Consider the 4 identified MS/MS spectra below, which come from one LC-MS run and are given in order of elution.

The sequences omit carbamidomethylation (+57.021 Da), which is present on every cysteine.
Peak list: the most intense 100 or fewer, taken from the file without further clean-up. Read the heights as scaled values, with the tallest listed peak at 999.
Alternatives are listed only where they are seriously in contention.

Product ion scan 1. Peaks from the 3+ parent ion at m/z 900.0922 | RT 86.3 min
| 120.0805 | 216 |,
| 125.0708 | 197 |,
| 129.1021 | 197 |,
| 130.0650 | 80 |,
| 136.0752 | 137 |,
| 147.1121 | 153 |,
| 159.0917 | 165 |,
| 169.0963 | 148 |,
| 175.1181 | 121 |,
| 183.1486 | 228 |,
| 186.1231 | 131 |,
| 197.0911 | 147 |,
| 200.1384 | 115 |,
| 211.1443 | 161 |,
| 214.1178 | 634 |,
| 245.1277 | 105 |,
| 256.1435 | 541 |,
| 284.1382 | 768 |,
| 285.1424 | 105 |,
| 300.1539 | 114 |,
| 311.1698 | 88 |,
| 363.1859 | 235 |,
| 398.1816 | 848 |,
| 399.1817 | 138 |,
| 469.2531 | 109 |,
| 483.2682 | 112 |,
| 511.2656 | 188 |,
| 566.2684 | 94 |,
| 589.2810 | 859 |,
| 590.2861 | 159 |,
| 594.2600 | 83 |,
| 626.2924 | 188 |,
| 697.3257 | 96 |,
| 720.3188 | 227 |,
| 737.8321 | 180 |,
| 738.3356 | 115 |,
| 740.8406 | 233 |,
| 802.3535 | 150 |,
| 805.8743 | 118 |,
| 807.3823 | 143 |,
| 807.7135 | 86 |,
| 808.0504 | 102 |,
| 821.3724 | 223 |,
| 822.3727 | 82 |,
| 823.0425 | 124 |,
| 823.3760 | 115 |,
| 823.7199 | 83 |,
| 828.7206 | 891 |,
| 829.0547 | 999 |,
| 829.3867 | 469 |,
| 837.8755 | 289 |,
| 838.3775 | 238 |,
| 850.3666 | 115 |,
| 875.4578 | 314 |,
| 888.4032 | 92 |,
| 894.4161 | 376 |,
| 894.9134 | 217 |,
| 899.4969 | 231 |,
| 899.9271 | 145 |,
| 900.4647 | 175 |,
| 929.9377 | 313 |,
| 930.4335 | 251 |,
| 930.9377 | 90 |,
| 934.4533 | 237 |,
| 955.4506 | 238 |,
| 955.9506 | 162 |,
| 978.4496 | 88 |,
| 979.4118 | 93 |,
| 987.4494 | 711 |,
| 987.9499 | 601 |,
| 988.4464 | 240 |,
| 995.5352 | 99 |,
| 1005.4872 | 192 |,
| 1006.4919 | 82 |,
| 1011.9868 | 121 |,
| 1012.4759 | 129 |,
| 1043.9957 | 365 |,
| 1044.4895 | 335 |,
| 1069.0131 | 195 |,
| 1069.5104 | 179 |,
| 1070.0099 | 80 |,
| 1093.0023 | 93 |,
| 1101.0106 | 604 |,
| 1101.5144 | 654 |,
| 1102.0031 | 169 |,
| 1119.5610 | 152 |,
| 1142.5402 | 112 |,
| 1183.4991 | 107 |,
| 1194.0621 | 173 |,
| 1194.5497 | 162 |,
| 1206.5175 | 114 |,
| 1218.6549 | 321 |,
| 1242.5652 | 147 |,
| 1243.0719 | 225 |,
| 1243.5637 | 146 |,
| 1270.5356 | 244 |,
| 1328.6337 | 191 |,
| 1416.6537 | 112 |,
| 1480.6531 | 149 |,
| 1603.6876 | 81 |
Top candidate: VNPWNIDALAEAM(ox)NHALTMPESEK at M+1
Confidence: 99%
Peak assignments:
  129.1021 y1-H2O
  130.0650 y2-NH3²⁺
  147.1121 y1
  159.0917 W immonium
  186.1231 a2
  197.0911 b2-NH3
  214.1178 b2
  256.1435 int(PW-CO)
  284.1382 int(PW)
  285.1424 int(PW) iso1
  300.1539 int(IDA)
  311.1698 b3
  363.1859 y3
  398.1816 int(NPW)
  399.1817 int(NPW) iso1
  511.2656 int(PWNI)
  589.2810 y5
  590.2861 y5 iso1
  594.2600 b5-NH3
  626.2924 int(PWNID)
  697.3257 int(PWNIDA)
  720.3188 y6
  737.8321 y13²⁺
  738.3356 y13²⁺ iso1
  802.3535 y14²⁺
  805.8743 y15-CH4SO²⁺
  821.3724 y7
  822.3727 y7 iso1
  828.7206 y22³⁺
  829.0547 y22³⁺ iso1
  829.3867 y22³⁺ iso2
  837.8755 y15²⁺
  838.3775 y15²⁺ iso1
  894.4161 y16²⁺
  894.9134 y16²⁺ iso1
  929.9377 y17²⁺
  930.4335 y17²⁺ iso1
  930.9377 y17²⁺ iso2
  934.4533 y8
  955.4506 y18-CH4SO²⁺
  955.9506 y18-CH4SO²⁺ iso1
  978.4496 y18-H2O²⁺
  987.4494 y18²⁺
  987.9499 y18²⁺ iso1
  988.4464 y18²⁺ iso2
  1005.4872 y9
  1006.4919 y9 iso1
  1011.9868 y19-CH4SO²⁺
  1043.9957 y19²⁺
  1044.4895 y19²⁺ iso1
  1069.0131 y20-CH4SO²⁺
  1069.5104 y20-CH4SO²⁺ iso1
  1070.0099 y20-CH4SO²⁺ iso2
  1101.0106 y20²⁺
  1101.5144 y20²⁺ iso1
  1142.5402 y10
  1194.0621 y21²⁺
  1242.5652 y22²⁺
  1243.0719 y22²⁺ iso1
  1243.5637 y22²⁺ iso2
  1603.6876 y14

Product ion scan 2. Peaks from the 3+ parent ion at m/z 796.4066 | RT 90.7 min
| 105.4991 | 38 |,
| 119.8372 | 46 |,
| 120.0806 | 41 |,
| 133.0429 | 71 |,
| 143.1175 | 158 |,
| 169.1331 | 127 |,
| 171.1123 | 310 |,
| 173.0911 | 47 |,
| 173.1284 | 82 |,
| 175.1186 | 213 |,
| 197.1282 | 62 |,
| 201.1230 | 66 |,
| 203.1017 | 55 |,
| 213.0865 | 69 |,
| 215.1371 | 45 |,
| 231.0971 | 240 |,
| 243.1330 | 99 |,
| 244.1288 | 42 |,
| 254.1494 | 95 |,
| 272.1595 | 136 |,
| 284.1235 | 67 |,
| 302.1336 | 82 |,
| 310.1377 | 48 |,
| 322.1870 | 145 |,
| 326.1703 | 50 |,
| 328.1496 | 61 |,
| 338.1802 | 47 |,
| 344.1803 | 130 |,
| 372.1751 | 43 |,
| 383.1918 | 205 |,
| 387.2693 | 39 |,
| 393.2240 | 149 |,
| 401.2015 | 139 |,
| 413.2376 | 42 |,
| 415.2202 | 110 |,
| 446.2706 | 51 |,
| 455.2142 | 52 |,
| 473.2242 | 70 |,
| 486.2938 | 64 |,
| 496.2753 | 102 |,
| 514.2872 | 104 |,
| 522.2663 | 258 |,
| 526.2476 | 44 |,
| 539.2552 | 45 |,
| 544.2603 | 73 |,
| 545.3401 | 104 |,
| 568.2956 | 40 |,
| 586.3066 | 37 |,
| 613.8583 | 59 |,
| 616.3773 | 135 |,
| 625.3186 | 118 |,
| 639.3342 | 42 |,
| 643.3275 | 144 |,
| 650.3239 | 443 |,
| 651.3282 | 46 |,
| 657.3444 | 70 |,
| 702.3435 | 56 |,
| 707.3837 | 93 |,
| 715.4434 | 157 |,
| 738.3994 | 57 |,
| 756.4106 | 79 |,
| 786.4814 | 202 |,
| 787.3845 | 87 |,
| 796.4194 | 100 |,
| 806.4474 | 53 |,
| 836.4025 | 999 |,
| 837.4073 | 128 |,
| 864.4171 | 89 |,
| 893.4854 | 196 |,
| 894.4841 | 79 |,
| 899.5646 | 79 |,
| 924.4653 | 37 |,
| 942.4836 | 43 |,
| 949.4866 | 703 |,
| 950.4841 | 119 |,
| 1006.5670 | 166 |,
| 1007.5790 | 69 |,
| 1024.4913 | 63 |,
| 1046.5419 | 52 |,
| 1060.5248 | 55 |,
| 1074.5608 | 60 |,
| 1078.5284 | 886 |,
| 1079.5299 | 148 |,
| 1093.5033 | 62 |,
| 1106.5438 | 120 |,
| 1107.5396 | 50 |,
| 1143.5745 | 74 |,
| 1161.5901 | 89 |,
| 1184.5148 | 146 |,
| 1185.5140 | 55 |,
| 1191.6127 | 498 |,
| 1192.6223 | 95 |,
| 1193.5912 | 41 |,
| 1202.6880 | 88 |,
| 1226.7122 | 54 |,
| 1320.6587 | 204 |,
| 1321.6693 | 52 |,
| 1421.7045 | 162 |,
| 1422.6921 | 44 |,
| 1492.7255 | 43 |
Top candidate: SLDEITHDLCPVLSVQQLYR at M+1
Confidence: 90%
Peak assignments:
  133.0429 C(cam) immonium
  173.1284 a2
  175.1186 y1
  201.1230 b2
  338.1802 y2
  707.3837 y5
  738.3994 y12²⁺
  806.4474 y6
  893.4854 y7
  894.4841 y7 iso1
  1006.5670 y8
  1007.5790 y8 iso1
  1024.4913 b9
  1106.5438 b19²⁺
  1184.5148 b10
  1185.5140 b10 iso1
  1202.6880 y10

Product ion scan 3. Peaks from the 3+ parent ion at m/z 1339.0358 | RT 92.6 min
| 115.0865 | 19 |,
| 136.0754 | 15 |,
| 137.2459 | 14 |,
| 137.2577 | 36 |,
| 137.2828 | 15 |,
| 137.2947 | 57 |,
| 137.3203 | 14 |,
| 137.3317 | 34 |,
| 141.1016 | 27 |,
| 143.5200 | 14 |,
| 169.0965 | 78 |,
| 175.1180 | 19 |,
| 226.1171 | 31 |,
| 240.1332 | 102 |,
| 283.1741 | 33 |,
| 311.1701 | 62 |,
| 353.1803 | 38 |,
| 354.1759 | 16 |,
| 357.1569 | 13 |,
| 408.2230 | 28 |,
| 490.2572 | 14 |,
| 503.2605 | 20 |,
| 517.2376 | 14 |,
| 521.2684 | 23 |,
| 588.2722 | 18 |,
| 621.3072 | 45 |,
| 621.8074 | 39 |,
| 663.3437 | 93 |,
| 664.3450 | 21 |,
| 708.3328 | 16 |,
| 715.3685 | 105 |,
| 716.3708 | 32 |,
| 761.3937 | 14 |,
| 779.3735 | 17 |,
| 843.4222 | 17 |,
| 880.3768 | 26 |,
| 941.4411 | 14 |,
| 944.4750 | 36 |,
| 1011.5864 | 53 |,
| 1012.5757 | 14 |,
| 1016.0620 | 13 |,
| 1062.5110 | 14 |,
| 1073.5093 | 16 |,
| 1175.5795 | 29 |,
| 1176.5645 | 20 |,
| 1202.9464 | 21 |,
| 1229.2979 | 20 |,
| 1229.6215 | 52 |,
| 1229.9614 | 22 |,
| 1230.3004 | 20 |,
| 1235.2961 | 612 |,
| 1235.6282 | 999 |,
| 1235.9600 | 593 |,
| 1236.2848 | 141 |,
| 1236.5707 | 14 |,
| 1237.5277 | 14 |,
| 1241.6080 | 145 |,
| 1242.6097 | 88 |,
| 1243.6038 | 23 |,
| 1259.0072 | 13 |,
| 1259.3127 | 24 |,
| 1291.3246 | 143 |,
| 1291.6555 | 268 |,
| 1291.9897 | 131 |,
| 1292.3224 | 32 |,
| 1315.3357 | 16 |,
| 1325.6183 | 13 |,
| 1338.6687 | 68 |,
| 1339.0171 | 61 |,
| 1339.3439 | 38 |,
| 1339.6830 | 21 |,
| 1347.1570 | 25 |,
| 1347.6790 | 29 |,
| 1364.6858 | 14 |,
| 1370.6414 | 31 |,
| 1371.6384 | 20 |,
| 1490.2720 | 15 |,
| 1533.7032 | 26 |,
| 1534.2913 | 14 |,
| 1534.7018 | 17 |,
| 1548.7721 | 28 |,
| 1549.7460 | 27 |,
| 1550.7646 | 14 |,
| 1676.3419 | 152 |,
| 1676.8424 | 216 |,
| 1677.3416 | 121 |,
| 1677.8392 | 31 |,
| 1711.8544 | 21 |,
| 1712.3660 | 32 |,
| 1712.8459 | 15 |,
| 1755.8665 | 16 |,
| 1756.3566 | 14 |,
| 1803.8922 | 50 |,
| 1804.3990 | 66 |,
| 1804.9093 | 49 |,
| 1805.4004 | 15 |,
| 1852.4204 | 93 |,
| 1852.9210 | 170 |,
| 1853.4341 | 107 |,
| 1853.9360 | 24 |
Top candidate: AAPAPPSAPSTSYNATSEVLAHAIEIQEAKPEEAIAILR at M+1
Confidence: 90%
Peak assignments:
  115.0865 a2
  136.0754 Y immonium
  175.1180 y1
  240.1332 b3
  283.1741 a4
  311.1701 b4
  408.2230 b5
  663.3437 b8
  664.3450 b8 iso1
  1011.5864 y9
  1016.0620 y18²⁺
  1490.2720 y27²⁺
  1676.3419 y31²⁺
  1676.8424 y31²⁺ iso1
  1677.3416 y31²⁺ iso2
  1677.8392 y31²⁺ iso3

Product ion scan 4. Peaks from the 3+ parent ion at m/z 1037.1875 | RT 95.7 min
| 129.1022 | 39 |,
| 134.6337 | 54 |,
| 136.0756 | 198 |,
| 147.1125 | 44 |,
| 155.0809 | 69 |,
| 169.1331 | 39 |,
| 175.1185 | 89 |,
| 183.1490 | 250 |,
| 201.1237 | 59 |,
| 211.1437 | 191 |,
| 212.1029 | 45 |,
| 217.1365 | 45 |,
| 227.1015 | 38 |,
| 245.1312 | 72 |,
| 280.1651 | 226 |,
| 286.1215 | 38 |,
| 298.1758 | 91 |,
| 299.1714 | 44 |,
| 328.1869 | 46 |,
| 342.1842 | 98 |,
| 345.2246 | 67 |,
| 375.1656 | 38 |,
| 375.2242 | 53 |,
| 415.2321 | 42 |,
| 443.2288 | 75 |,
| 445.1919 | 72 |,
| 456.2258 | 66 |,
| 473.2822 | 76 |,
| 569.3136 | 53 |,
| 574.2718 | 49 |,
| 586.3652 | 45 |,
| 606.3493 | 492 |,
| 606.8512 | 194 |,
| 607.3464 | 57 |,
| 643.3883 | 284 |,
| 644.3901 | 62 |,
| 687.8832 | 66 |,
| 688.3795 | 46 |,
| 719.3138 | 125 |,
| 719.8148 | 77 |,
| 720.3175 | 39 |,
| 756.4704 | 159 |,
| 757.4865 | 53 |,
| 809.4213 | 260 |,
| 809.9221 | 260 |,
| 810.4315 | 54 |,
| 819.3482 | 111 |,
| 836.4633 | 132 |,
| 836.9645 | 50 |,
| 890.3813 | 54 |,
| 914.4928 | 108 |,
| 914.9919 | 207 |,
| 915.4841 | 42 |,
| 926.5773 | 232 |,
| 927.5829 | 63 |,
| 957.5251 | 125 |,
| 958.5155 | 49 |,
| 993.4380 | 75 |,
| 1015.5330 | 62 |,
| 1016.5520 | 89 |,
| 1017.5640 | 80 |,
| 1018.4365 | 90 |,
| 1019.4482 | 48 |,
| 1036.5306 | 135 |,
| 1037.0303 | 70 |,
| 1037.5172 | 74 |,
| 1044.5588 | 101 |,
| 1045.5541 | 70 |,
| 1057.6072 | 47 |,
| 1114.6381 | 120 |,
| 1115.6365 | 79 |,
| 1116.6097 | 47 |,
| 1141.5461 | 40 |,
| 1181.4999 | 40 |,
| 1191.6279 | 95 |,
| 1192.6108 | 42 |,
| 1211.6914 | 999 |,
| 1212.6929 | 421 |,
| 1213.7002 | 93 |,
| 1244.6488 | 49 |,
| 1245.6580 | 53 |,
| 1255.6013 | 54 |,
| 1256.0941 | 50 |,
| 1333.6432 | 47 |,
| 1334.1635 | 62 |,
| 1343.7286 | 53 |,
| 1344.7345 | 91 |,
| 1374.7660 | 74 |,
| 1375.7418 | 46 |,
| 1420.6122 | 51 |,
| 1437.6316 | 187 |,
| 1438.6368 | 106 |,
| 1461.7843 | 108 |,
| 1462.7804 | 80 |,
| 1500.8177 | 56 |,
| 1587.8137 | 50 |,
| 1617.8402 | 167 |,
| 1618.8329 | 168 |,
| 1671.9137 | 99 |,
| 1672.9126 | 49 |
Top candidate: LSEDPNYAQYANAPISYPGMGLLGIQGLR at M+1
Confidence: 99%
Peak assignments:
  136.0756 Y immonium
  155.0809 int(PG)
  175.1185 y1
  183.1490 int(PI-CO)
  201.1237 b2
  211.1437 int(PI)
  212.1029 int(PN)
  280.1651 int(PIS-H2O)
  286.1215 int(PGM)
  298.1758 int(PIS)
  299.1714 int(GIQ)
  345.2246 y3
  375.1656 int(PNY)
  445.1919 b4
  456.2258 int(PGMGL)
  473.2822 y4
  569.3136 int(PGMGLL)
  586.3652 y5
  606.3493 y12²⁺
  606.8512 y12²⁺ iso1
  643.3883 y6
  644.3901 y6 iso1
  687.8832 y13²⁺
  688.3795 y13²⁺ iso1
  756.4704 y7
  819.3482 b7
  836.4633 y16²⁺
  836.9645 y16²⁺ iso1
  890.3813 b8
  926.5773 y9
  927.5829 y9 iso1
  1018.4365 b9
  1019.4482 b9 iso1
  1057.6072 y10
  1114.6381 y11
  1115.6365 y11 iso1
  1181.4999 b10
  1211.6914 y12
  1212.6929 y12 iso1
  1213.7002 y12 iso2
  1374.7660 y13
  1420.6122 b13-NH3
  1437.6316 b13
  1438.6368 b13 iso1
  1461.7843 y14
  1462.7804 y14 iso1
  1671.9137 y16
  1672.9126 y16 iso1

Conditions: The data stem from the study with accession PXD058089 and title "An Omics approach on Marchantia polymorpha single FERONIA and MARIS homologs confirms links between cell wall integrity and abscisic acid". The sample derives from Marchantia polymorpha. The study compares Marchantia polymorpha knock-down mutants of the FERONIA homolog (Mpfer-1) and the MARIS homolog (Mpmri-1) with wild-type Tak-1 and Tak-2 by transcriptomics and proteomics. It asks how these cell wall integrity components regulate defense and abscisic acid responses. Conditions of this sample: run type: fraction series; material: thallus with rhizoids; pooled conditions: Tak-1, Tak-2, Mpfer-1, Mpmri-1; extract: strong cation exchange fractionation; fraction: SCX fraction 8. Proteins were subjected to digestion with trypsin. Acquisition: HCD on Q Exactive Plus.